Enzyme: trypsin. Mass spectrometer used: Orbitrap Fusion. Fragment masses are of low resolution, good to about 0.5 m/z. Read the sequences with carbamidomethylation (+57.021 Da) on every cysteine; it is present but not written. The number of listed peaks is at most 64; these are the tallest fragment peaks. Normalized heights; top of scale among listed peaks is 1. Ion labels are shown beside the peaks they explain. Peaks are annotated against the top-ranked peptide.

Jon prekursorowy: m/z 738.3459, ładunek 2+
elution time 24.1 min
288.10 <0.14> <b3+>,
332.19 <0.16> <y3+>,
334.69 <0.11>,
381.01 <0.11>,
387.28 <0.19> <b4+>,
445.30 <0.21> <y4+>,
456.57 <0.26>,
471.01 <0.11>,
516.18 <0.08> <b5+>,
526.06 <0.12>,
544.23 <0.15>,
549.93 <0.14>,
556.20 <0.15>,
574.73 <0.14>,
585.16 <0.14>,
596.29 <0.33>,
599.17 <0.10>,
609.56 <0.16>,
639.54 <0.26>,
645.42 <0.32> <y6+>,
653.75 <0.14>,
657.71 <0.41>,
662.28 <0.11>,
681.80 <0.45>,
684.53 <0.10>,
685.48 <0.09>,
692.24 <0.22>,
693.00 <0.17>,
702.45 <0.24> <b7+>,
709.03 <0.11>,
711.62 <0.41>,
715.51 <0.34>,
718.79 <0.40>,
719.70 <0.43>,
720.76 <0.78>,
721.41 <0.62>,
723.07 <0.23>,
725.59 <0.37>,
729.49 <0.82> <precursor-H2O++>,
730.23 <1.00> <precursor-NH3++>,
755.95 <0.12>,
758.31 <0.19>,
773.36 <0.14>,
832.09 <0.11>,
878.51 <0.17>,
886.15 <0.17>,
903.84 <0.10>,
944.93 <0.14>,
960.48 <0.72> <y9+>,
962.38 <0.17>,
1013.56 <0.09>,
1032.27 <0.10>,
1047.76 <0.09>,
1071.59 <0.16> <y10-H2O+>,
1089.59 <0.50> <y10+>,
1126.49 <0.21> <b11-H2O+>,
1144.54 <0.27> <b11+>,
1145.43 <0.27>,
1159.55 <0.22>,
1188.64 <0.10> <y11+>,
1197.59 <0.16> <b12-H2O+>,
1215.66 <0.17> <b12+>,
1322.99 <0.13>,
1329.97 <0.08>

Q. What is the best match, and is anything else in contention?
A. SEAVEGEEEALANK
Reliability: 0.99

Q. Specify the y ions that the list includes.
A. y3, y4, y6, y9, y10 and y11.

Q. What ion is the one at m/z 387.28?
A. The peak at m/z 387.28 is assigned to b4+, which represents the first 4 residues (SEAV), charge 1+.

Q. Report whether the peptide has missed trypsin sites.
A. No, none.

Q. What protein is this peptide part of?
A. Uncharacterized protein (B2M23_09950, A0AAC9QUK0), residues 212 to 225.